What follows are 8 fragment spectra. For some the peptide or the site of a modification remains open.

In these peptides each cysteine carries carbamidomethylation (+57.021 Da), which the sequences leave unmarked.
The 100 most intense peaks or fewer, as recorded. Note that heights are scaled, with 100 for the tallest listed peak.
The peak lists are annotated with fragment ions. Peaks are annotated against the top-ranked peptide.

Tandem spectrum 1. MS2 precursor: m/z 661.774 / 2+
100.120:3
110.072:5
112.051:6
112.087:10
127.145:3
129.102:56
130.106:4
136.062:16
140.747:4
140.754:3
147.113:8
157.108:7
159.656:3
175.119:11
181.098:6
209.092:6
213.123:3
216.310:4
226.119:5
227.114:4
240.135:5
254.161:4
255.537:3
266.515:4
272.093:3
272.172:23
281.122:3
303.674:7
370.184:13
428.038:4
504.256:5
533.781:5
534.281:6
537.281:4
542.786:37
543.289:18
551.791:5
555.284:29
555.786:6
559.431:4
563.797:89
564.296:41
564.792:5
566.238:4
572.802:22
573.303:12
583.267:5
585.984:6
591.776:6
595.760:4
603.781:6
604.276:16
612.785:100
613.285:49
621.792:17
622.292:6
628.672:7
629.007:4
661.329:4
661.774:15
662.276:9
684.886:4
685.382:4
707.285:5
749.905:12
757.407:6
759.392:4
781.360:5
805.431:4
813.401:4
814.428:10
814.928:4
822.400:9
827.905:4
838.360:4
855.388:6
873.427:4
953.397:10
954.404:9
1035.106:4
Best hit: not identified
Precursor neutral mass: 1321.533 Da

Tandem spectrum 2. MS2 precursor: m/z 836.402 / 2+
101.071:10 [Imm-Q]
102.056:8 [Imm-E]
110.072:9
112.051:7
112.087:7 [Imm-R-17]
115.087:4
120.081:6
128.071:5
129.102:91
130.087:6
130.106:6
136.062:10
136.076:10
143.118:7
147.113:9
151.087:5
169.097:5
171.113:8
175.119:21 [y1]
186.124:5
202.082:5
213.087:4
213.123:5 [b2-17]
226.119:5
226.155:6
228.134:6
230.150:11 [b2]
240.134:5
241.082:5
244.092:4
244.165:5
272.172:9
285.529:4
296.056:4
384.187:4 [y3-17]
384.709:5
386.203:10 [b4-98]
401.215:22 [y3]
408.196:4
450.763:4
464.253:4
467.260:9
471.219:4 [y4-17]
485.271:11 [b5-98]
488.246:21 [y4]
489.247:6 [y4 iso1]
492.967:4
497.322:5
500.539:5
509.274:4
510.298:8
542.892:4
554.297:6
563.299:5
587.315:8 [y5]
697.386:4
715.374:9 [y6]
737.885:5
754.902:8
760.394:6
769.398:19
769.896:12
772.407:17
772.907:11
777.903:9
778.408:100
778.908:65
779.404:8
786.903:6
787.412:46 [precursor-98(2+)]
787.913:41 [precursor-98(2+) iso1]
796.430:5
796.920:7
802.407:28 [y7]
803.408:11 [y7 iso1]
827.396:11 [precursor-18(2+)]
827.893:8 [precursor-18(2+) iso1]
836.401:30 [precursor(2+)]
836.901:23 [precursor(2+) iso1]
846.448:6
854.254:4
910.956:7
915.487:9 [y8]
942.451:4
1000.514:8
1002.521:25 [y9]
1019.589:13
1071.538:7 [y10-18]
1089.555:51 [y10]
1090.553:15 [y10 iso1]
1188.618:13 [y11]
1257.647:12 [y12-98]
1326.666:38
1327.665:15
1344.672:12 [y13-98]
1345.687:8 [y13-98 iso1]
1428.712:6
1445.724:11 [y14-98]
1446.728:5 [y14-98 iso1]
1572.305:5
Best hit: KTSS(ph)VSSISQVSPER - 85%; alternatively KTS(ph)SVSSISQVSPER - 15%
Modified residues: phosphorylation on S4 | Share of listed intensity explained: 42% | From protein: Phosphatidylinositol 4-kinase alpha (PI4KA, P42356) | Precursor neutral mass: 1670.789 Da

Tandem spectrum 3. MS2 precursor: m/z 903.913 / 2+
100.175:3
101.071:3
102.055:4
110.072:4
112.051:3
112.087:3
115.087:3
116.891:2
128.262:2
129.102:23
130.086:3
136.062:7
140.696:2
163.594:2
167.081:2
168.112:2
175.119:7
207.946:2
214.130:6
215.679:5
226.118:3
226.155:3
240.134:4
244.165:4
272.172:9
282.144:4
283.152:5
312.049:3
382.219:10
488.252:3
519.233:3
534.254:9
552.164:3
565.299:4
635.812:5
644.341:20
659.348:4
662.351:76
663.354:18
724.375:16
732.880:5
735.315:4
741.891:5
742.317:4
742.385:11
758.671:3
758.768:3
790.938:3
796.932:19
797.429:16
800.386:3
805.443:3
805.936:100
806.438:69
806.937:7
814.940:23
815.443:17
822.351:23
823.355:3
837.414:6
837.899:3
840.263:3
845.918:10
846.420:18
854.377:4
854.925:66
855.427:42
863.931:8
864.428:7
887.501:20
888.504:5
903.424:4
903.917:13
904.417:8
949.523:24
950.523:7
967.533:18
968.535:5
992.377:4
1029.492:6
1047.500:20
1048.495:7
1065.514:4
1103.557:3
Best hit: unknown
Precursor neutral mass: 1805.811 Da

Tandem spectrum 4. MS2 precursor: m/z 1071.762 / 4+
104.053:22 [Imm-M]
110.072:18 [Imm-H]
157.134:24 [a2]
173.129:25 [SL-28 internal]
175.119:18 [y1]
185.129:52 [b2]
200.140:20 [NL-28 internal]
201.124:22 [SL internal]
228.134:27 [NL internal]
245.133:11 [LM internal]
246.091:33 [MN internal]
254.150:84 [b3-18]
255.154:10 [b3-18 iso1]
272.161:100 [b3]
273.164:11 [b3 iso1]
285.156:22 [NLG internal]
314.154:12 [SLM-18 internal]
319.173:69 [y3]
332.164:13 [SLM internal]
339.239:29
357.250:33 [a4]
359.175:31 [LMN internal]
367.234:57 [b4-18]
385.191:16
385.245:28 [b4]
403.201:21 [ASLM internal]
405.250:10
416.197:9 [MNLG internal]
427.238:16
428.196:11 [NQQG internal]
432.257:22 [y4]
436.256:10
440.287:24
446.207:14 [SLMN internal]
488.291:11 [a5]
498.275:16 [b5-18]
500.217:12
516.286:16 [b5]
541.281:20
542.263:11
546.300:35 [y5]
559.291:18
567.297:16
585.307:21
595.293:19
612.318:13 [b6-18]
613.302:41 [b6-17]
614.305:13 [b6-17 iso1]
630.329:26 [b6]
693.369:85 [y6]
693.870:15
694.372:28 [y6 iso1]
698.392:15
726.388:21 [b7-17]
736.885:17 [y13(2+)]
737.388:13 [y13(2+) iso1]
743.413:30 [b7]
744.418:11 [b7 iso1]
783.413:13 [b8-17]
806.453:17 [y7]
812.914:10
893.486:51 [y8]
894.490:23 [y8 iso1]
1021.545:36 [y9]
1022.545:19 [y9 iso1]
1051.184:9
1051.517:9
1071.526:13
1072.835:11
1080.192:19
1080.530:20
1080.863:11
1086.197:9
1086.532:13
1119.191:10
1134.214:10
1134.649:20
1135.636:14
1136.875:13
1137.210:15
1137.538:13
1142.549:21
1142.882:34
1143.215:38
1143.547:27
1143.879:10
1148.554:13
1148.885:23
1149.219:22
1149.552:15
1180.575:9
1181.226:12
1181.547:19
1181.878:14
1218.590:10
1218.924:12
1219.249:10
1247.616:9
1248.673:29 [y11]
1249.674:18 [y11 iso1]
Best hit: LASLMNLGMSSSLNQQGAHSALSSASTS(ph)SHNLQSIFNIGSR - 20%; alternatively LASLMNLGMSSSLNQQGAHS(ph)ALSSASTSSHNLQSIFNIGSR - 15%; alternatively LASLMNLGMSSSLNQQGAHSALS(ph)SASTSSHNLQSIFNIGSR - 15%; alternatively LASLMNLGMSSSLNQQGAHSALSS(ph)ASTSSHNLQSIFNIGSR - 10%
Precursor neutral mass: 4283.019 Da

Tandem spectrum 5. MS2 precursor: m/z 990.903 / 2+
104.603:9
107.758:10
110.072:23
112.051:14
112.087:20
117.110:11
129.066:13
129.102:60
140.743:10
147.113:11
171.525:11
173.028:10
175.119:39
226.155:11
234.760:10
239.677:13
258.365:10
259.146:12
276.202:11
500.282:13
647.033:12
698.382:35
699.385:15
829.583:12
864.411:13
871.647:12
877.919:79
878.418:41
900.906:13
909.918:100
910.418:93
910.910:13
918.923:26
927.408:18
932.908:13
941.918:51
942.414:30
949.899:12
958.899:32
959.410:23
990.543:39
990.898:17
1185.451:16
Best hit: unidentified
Precursor neutral mass: 1979.791 Da

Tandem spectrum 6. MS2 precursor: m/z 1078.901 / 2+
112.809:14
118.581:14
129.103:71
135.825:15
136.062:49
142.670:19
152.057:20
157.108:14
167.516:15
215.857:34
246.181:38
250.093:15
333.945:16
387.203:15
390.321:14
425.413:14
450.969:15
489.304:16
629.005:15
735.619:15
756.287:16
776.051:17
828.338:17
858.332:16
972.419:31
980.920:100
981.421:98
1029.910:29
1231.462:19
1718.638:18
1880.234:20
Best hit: unknown
Precursor neutral mass: 2155.787 Da

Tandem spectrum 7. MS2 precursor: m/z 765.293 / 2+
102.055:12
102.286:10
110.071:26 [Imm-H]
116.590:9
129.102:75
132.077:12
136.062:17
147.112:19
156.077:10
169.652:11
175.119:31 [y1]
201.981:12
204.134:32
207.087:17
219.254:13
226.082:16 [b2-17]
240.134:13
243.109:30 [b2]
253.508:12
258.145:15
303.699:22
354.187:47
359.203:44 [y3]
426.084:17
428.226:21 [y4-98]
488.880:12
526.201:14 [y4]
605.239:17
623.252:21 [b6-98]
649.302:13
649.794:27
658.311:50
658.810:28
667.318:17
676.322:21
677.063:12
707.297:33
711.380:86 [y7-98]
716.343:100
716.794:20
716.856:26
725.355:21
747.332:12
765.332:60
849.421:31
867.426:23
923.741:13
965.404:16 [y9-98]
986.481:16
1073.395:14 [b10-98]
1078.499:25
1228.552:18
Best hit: NQSHSS(ph)PSVS(ph)PSR - 55%; alternatively NQSHS(ph)SPSVS(ph)PSR - 40%
From protein: E3 ubiquitin-protein ligase RBBP6 (RBBP6, Q7Z6E9) | Precursor neutral mass: 1528.571 Da

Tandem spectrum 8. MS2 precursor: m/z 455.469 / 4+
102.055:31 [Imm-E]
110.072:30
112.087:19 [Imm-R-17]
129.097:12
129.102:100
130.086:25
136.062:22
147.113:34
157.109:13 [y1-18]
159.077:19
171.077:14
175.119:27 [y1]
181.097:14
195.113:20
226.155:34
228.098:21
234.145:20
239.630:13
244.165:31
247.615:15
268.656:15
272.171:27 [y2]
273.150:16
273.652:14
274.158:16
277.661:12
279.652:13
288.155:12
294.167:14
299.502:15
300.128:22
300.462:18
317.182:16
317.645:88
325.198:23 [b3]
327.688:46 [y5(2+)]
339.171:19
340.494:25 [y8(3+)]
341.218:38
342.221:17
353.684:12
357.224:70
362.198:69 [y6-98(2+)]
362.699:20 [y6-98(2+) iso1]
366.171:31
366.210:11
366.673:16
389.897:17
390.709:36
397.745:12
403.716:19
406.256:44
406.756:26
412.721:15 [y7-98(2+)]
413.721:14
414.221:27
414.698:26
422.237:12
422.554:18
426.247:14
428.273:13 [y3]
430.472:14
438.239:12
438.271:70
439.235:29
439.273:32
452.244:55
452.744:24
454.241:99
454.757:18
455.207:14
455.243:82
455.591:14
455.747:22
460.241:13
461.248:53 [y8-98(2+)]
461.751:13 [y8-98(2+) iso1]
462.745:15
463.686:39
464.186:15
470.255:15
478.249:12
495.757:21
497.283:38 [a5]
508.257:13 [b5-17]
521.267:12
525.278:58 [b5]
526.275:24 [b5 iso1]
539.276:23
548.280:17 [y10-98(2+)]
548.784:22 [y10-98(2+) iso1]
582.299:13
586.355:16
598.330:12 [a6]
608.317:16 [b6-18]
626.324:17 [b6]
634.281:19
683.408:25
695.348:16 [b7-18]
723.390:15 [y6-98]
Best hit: RPAEATSSPTS(ph)PERPR - 95%
Modified residues: phosphorylation on S11 | Share of listed intensity explained: 25% | From protein: Multiple myeloma tumor-associated protein 2 (MMTAG2, Q9BU76) | Precursor neutral mass: 1817.847 Da

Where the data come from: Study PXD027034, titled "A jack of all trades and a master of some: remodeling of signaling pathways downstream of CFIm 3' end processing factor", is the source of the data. Sample: Homo sapiens. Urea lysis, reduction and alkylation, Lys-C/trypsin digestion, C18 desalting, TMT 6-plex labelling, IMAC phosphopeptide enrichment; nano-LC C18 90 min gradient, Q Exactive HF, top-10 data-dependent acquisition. The data come from Q Exactive HF.